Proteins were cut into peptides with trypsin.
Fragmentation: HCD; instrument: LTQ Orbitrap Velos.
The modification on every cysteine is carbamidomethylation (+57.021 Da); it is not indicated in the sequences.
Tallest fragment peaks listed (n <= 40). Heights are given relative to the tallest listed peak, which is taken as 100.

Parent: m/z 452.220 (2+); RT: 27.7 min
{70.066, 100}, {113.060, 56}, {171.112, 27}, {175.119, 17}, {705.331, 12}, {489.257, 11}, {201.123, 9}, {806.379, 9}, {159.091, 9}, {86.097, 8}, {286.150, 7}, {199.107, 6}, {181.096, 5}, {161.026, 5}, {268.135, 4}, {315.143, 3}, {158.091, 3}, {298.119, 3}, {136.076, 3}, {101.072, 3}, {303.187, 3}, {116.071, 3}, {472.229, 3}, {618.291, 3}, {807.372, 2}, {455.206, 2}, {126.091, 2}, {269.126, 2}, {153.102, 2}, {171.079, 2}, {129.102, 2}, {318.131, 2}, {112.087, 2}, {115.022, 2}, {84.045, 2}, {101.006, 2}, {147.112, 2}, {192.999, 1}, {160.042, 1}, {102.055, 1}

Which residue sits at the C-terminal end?
Arginine, symbol R.

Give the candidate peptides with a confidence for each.
EVGWEQR
P(correct): 98%
Lower-ranked matches: nothing close

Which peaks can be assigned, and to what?
imm E-H2O 84.045 | imm Q 101.072 | a1 102.055 | imm R-NH3 112.087 | y1-NH3 158.091 | imm W 159.091 | y1 175.119 | a2 201.123 | b3-H2O 268.135 | b3 286.150 | y2 303.187 | b4 472.229 | y4 618.291